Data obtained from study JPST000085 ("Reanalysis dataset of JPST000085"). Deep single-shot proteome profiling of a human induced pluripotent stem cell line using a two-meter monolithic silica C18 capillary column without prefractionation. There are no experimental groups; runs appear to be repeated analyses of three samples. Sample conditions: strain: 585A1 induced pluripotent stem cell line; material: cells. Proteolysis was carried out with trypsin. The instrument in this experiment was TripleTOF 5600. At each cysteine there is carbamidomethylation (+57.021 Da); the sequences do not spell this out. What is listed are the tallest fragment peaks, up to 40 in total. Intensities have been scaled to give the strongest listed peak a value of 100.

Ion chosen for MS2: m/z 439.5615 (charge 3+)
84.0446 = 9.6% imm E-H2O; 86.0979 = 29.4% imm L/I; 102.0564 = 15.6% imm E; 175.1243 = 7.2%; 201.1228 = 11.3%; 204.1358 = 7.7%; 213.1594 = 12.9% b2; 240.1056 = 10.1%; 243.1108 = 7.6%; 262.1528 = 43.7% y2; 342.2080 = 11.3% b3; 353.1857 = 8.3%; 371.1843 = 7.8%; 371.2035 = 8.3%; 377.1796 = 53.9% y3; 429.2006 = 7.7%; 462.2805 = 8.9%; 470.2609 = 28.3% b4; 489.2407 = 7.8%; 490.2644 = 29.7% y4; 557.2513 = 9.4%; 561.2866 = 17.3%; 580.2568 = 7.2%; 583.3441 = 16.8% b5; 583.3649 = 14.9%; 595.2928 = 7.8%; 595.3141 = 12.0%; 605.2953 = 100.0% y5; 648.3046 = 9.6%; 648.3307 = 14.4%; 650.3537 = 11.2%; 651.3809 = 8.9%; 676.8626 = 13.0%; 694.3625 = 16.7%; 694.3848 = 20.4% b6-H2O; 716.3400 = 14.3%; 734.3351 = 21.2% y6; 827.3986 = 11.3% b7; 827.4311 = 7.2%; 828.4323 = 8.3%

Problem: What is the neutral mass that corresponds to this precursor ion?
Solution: 1315.663 Da, obtained as 3 × (m/z − 1.00728).

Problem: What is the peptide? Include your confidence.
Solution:
#1 VLEQLEDLDSR - very strong